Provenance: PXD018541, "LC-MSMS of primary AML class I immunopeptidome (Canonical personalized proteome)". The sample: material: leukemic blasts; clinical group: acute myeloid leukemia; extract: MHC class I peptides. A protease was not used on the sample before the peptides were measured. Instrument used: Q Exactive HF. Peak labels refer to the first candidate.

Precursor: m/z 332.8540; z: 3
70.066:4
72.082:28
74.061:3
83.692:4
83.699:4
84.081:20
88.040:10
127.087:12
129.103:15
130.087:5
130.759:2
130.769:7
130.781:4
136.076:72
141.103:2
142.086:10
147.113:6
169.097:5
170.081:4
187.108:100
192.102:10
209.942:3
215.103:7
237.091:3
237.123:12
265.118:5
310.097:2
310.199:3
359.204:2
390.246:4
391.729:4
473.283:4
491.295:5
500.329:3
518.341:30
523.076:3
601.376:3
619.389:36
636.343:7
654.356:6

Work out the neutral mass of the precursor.
From (m/z − 1.00728) × 3 we get 995.540 Da.

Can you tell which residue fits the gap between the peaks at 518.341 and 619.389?
Observed difference: 101.048. Matching residue: threonine (T). Residue mass: 101.048.

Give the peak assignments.
147.113 = y1 +K; 74.061 = y1(2+); 518.341 = y4 +SRK; 619.389 = y5 +T; 310.199 = y5(2+); 391.729 = y6(2+) +Y; 215.103 = b2 +DV; 129.103 = y1-H2O; 130.087 = y1-NH3; 500.329 = y4-H2O; 601.376 = y5-H2O; 88.040 = a1; 187.108 = a2; 237.123 = internal YT-CO; 265.118 = internal YT; 473.283 = internal TSRK; 72.082 = immonium V; 84.081 = immonium K-NH3; 136.076 = immonium Y

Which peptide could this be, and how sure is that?
DVYTSRKK, confident

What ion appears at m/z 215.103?
Peak at m/z 215.103, assigned b2: the first 2 residues (DV), charge 1+.